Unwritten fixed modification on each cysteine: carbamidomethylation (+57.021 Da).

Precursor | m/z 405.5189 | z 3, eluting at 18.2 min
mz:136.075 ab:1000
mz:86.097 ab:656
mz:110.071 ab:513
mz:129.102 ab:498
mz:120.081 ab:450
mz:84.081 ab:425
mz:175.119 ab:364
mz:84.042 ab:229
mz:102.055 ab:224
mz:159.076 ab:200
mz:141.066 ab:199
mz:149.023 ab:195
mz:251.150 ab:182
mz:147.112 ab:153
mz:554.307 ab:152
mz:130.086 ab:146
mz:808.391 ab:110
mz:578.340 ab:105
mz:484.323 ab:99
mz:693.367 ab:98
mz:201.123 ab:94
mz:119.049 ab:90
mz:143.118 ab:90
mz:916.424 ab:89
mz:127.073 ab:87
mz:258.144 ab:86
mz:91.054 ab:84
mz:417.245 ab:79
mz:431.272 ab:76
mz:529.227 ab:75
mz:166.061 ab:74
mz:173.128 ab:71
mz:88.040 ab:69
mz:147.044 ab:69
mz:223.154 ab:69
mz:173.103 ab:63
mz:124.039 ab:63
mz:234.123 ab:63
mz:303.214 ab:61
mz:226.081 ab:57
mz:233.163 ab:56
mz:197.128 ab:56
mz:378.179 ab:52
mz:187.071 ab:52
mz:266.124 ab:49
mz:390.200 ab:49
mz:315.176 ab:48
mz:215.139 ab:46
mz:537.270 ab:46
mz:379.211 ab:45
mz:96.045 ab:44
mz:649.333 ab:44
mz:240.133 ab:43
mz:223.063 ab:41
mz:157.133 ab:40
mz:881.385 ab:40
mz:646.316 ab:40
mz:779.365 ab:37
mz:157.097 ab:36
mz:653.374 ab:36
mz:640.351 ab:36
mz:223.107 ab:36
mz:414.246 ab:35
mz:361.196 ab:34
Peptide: YENDDFQKR
Certainty: 99%
Elemental formula: C52H75N15O19 | Mass error: -1.2 ppm | Intensity explained: 35% | Bonds covered: 6 of 8 | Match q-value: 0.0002 | Protein: dTMP kinase (G4VDI4) | Position in protein: 157-165 | Order not shown by the fragments: Y1-N3
Fragment assignments:
Imm-K-NH3: 84.081
Imm-D: 88.040
Imm-E: 102.055
Imm-F: 120.081
Imm-Y: 136.075
y1: 175.119
y2: 303.214
y3-NH3: 414.246
y3: 431.272
y4: 578.340
y5: 693.367
y6: 808.391
Another precursor seems to contribute: GELHQNFNEK (3+), giving y1 147.112, b2 187.071, y3 390.200, y4 537.270, y6 779.365, y7 916.424

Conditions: Material from Schistosoma mansoni was analysed. The sample: material: male posterior third (back end); time: adult, 45 days after mouse infection; sex: male. Peptides were produced with trypsin as the protease.